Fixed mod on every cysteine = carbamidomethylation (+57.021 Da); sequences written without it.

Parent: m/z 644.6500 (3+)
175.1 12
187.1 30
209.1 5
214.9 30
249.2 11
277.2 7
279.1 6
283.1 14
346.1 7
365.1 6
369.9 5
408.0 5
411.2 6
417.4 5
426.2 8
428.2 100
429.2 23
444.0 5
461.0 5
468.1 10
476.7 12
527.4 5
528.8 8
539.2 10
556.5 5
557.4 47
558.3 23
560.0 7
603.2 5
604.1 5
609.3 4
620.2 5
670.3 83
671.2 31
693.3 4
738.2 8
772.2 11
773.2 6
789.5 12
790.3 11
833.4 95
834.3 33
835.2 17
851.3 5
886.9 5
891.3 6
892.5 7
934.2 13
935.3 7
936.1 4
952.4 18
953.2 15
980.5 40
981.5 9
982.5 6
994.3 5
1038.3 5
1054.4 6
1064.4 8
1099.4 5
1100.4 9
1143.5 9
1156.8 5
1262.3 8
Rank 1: TLTQCANYFYIEPGVR
Probability: 0.99
Alternative assignments: n/a
Modifications: only the fixed ones; Error: +1.8 ppm; Explained intensity: 71%; Bonds covered: 8 of 15; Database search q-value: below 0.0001; Source protein: Acetylornithine aminotransferase (argD, D6GTY0); Residues: 75-90; Measured neutral mass: 1930.928 Da; Residues the ladder does not order: T1-C5, A6-N7, P13-V15
Interpreted peaks: 175.1 [y1] | 187.1 [a2] | 214.9 [y4++] | 411.2 [y4-NH3] | 417.4 [y7++] | 426.2 [b4-H2O] | 428.2 [y4] | 429.2 [y4 M+1] | 476.7 [b8++] | 539.2 [y5-H2O] | 557.4 [y5] | 558.3 [y5 M+1] | 604.1 [b5] | 670.3 [y6] | 671.2 [y6 M+1] | 772.2 [b7-NH3] | 773.2 [b7-NH3 M+1] | 789.5 [b7] | 833.4 [y7] | 834.3 [y7 M+1] | 952.4 [b8] | 980.5 [y8] | 981.5 [y8 M+1] | 1099.4 [b9] | 1143.5 [y9]

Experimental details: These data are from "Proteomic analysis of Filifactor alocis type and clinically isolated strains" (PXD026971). The origin of the sample is Filifactor alocis. The sample: material: cells; medium: fastidious anaerobe agar; time: 3 days; extract: tryptic digest (PreOmics iST). Digest: trypsin. For these measurements the instrument was Orbitrap Fusion and fragmentation was done by HCD. Low-resolution MS/MS; allow 0.5 m/z on fragment masses.